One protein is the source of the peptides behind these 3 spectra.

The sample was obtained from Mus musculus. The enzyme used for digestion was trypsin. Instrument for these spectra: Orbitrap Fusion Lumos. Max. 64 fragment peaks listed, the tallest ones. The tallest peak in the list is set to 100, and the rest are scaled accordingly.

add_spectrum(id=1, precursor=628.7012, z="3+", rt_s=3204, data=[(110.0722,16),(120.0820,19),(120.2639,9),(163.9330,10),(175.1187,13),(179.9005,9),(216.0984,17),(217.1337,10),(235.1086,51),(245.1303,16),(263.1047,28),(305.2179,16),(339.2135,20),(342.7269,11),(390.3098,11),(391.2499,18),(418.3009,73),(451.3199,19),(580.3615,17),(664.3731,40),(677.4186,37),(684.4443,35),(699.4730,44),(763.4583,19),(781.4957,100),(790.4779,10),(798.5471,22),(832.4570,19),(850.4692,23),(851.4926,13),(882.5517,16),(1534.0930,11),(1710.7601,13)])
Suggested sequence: (+304.21)-LMDVSPFLPEK(+304.21) - firm, 99%
Peak assignments: 120.0820 immonium F | 305.2179 whole tag | 339.2135 y3++ | 390.3098 a1 | 418.3009 b1 | 451.3199 y1 | 580.3615 y2 | 664.3731 b3 | 677.4186 y3 | 832.4570 b5-H2O | 850.4692 b5

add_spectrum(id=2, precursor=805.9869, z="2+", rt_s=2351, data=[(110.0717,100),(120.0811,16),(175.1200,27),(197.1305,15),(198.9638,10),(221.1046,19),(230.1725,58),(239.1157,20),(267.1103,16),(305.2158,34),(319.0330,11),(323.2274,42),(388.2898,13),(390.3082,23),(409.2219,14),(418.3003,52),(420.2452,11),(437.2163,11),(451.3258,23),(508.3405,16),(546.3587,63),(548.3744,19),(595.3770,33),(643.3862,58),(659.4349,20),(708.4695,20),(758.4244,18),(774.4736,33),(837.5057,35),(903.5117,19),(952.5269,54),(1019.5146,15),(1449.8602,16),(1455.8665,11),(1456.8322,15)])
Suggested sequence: (+304.21)-LQIDELSGK(+304.21) - firm, 99%
Peak assignments: 305.2158 whole tag | 390.3082 a1 | 418.3003 b1 | 451.3258 y1 | 508.3405 y2 | 546.3587 b2 | 595.3770 y3 | 659.4349 b3 | 708.4695 y4 | 774.4736 b4 | 837.5057 y5 | 903.5117 b5 | 952.5269 y6

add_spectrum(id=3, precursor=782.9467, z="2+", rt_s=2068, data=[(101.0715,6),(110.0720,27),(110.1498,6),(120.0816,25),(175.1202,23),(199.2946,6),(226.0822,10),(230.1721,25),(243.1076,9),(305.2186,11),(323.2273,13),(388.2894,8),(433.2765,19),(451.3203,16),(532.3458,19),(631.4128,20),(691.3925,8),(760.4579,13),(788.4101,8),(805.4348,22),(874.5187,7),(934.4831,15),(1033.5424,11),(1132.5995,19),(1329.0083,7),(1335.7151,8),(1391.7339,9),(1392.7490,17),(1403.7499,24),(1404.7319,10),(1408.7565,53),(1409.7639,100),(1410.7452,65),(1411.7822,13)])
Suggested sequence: (+304.21)-QVVENQQLFR - firm, 99%
Peak assignments: 101.0715 immonium Q | 120.0816 immonium F | 175.1202 y1 | 305.2186 whole tag | 433.2765 b1 | 532.3458 b2 | 631.4128 b3 | 691.3925 y5 | 760.4579 b4 | 788.4101 y6-NH3 | 805.4348 y6 | 934.4831 y7 | 1033.5424 y8

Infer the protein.
Microtubule cross-linking factor 1 (Mtcl1, Q3UHU5).